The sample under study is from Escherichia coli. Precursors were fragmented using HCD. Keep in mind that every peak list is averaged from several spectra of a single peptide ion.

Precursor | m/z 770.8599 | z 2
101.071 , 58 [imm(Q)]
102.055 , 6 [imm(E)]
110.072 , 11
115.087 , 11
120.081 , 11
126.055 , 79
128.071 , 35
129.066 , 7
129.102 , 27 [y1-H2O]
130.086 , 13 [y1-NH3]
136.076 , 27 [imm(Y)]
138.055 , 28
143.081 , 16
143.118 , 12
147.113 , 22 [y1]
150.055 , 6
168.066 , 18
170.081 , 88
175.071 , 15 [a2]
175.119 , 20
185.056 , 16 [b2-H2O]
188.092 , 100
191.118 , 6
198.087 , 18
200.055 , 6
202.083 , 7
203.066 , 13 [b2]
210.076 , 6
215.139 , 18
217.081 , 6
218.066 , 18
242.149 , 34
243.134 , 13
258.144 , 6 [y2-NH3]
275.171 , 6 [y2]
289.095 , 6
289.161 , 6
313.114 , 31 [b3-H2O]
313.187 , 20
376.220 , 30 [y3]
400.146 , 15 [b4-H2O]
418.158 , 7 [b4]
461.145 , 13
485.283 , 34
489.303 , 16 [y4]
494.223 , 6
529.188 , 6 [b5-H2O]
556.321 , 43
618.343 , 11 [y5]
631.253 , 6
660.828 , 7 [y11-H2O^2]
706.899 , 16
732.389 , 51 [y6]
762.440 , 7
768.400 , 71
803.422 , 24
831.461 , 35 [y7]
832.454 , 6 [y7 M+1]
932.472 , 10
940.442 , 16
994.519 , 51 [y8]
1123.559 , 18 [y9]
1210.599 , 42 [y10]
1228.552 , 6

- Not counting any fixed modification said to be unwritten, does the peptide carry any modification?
  No reportable modification.

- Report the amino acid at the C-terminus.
  K (lysine).

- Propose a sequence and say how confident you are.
  - DSQSEYVNELTQK, very strong, 99%